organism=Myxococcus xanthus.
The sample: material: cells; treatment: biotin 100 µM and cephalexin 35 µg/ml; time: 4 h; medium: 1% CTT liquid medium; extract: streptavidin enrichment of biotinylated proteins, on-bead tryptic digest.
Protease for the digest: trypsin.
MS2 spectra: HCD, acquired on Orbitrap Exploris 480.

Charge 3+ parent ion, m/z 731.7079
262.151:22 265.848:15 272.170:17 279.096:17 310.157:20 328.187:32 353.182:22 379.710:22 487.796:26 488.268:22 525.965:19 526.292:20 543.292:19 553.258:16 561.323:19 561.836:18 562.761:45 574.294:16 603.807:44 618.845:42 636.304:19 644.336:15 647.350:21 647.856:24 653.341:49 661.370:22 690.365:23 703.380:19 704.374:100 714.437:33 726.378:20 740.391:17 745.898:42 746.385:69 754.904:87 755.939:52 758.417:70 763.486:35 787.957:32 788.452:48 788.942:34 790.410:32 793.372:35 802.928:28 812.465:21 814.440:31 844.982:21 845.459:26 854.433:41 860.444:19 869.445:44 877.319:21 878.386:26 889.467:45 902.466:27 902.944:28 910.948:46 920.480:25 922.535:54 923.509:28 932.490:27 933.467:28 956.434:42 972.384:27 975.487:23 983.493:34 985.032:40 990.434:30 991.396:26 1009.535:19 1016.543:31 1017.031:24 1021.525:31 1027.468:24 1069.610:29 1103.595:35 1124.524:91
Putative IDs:
* KPLVEALGNFPAYDYWGPR, 90%
Mods: none
Explained intensity: 16%
Backbone bonds with an ion: 6 of 18
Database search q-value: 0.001
Source protein: Phosphodiesterase (BHS09_21230, A0AAE6KTL8)
Precursor neutral mass: 2192.102 Da
Order taken from the database: K1-N9, D14-G17, P18-R19
Annotation: y9 (1124.524) | b9 (922.535) | y9²⁺ (562.761) | y7 (956.434) | y6 (793.372) | b10 (1069.610) | y8 (1027.468) | y17-H2O²⁺ (975.487) | b10-H2O²⁺ (526.292) | y10²⁺ (636.304) | y2 (272.170)